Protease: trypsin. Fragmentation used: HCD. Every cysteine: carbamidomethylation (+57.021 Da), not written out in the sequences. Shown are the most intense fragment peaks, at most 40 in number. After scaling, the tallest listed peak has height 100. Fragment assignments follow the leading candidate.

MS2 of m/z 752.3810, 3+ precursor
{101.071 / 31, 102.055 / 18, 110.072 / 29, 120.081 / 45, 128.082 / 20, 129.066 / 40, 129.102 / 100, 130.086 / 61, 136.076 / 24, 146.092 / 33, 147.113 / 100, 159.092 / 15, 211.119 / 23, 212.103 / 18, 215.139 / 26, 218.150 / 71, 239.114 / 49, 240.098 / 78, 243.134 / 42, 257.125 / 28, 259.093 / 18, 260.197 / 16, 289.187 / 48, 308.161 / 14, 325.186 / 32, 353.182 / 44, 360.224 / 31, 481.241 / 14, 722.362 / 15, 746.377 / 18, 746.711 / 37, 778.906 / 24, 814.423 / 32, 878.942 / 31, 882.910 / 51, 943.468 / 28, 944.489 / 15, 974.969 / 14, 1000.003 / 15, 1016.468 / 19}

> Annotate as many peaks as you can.
101.071 a1 | 102.055 imm E | 129.102 y1-H2O | 130.086 y1-NH3 | 147.113 y1 | 215.139 internal LE-CO | 218.150 y2 | 239.114 b2-H2O | 240.098 b2-NH3 | 243.134 internal LE | 257.125 b2 | 259.093 internal EE | 289.187 y3 | 353.182 b3-NH3 | 360.224 y4 | 481.241 b4-H2O | 722.362 y14²⁺ | 746.377 parent-H2O³⁺ | 746.711 parent-NH3³⁺ | 778.906 y15²⁺ | 814.423 y16²⁺ | 878.942 y17²⁺ | 882.910 b16-H2O²⁺ | 943.468 y18²⁺ | 974.969 b18-H2O²⁺ | 1000.003 y19²⁺

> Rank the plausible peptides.
QQLEEALNAAREEEGNLAAAK
Conf.: near certain

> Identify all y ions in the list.
y1, y2, y3, y4, y14, y15, y16, y17, y18 and y19.

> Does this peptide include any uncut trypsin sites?
1: after R11.

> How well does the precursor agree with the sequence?
Error +1.0 ppm vs. calculated m/z 752.3803.